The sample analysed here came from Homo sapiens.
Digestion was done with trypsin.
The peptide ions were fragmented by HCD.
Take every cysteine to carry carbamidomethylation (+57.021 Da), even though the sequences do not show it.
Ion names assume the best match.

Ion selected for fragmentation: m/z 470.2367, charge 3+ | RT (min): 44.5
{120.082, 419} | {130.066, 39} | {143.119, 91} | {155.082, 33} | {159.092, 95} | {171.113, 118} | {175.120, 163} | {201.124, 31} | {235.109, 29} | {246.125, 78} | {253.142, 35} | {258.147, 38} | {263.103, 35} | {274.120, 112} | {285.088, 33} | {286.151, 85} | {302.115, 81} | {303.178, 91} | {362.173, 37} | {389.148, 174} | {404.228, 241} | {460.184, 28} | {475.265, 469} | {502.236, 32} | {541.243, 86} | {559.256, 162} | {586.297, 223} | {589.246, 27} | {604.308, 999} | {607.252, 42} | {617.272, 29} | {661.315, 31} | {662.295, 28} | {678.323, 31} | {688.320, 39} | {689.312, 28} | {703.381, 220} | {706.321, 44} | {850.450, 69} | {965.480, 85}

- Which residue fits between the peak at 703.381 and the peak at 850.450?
  Subtraction gives 147.069, which matches the residue mass of phenylalanine (F) (147.068).

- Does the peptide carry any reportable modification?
  Negative.

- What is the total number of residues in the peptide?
  Peptide length = 12 residues.

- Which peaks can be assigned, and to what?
  175.120: y(1)+ +R, 303.178: y(2)+ +Q, 404.228: y(3)+ +T, 475.265: y(4)+ +A, 604.308: y(5)+ +E, 703.381: y(6)+ +V, 850.450: y(7)+ +F, 965.480: y(8)+ +D, 171.113: b(2)+ +VA, 258.147: b(3)+ +S, 559.256: b(5)+ +WD, 706.321: b(6)+ +F, 286.151: y(2)-NH3+, 586.297: y(5)-H2O+, 541.243: b(5)-H2O+, 688.320: b(6)-H2O+, 143.119: a(2)+, 235.109: internal DF-CO, 246.125: internal SW-CO, 263.103: internal DF, 274.120: internal SW, 302.115: internal WD, 362.173: internal DFV, 389.148: internal SWD, 460.184: internal ASWD, 120.082: immonium F, 159.092: immonium W

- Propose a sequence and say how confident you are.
  VASWDFVEATQR (99%)

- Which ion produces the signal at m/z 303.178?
  m/z 303.178 represents y(2)+, namely the last 2 residues (QR), charge 1+.

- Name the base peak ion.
  The signal at m/z 604.308 corresponds to y(5)+, namely the last 5 residues (EATQR), charge 1+.

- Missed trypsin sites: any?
  The peptide contains none.

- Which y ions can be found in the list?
  y1, y2, y3, y4, y5, y6, y7 and y8.